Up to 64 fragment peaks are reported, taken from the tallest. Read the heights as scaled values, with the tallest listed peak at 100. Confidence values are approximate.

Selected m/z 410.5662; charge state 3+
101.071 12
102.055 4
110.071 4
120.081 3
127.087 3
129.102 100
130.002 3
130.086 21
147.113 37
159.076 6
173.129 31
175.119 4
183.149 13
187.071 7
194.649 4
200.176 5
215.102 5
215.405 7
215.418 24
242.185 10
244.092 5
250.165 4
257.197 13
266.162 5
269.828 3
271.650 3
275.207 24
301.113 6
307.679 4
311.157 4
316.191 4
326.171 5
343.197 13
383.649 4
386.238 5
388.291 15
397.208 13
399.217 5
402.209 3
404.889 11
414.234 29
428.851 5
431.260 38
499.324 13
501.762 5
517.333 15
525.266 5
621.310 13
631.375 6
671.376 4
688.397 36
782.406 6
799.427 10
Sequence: KVDAQGNEIKK (99%)
Chemical formula: C52H92N16O18; Monoisotopic mass: 1228.6776 Da; Precursor error: -0.6 ppm; Matched intensity: 72%; Backbone bonds with an ion: 9 of 10; Observed mass: 1228.677 Da
Ion assignments:
ion	m/z
Imm-Q	101.071
Imm-E	102.055
y1-H2O	129.102
y1-NH3	130.086
y1	147.113
int. DA-CO	159.076
int. DA	187.071
y3²⁺	194.649
a2	200.176
int. VD	215.102
int. IK	242.185
int. NE	244.092
y4-H2O²⁺	250.165
y2-H2O	257.197
b5²⁺	271.650
y2	275.207
int. GNE	301.113
y5-NH3²⁺	307.679
y5²⁺	316.191
b3-NH3	326.171
b3	343.197
a4	386.238
y3	388.291
b4-NH3	397.208
parent-NH3³⁺	404.889
b4	414.234
y4-H2O	499.324
y9²⁺	501.762
y4	517.333
b5-NH3	525.266
y5	631.375
y6-NH3	671.376
y6	688.397
y7-NH3	799.427

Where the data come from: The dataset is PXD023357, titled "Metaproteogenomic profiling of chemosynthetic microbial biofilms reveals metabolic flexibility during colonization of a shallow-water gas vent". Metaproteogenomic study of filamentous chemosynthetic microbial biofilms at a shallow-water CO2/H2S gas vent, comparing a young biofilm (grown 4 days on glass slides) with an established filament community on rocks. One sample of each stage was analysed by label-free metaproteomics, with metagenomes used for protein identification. Experimental condition: organism: microbial mat metagenome (Epsilon- and Gammaproteobacteria); material: filamentous microbial biofilm; setting: shallow-water marine gas vent, about 3 m depth; extract: total protein, Laemmli buffer and urea, in-gel trypsin digest; method: label-free nanoLC-MS/MS, C18, Q Exactive HF, data-dependent acquisition. Cleaved with trypsin.